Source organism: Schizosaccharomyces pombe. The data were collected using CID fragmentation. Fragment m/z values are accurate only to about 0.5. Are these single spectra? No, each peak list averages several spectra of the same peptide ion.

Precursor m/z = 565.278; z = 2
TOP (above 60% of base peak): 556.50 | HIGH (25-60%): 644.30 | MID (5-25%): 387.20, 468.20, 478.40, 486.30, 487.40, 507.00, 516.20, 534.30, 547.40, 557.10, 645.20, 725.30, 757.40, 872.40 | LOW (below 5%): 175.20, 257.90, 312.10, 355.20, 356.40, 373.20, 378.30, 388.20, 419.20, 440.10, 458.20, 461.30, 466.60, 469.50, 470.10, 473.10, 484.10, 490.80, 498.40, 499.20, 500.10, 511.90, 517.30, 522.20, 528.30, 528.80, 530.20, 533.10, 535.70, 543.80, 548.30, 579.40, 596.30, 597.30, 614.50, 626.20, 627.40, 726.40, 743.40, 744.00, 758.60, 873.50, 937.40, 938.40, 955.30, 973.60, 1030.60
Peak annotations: 355.20 (b4-H2O) | 373.20 (b4) | 387.20 (y3) | 388.20 (y3 M+1) | 468.20 (b5-H2O) | 478.40 (y8-H2O++) | 486.30 (b5) | 487.40 (y8++) | 516.20 (y4) | 517.30 (y4 M+1) | 556.50 (precursor-H2O++) | 557.10 (precursor-NH3++) | 596.30 (b6-H2O) | 644.30 (y5) | 645.20 (y5 M+1) | 725.30 (b7-H2O) | 743.40 (b7) | 757.40 (y6) | 758.60 (y6 M+1) | 872.40 (y7) | 873.50 (y7 M+1) | 1030.60 (y9)
Sequences that fit:
#1 VGTDIQEPDR - almost certain, 99%
Theoretical neutral mass: 1128.5411 Da; Bond coverage: 7 of 9; Protein's organism: Schizosaccharomyces pombe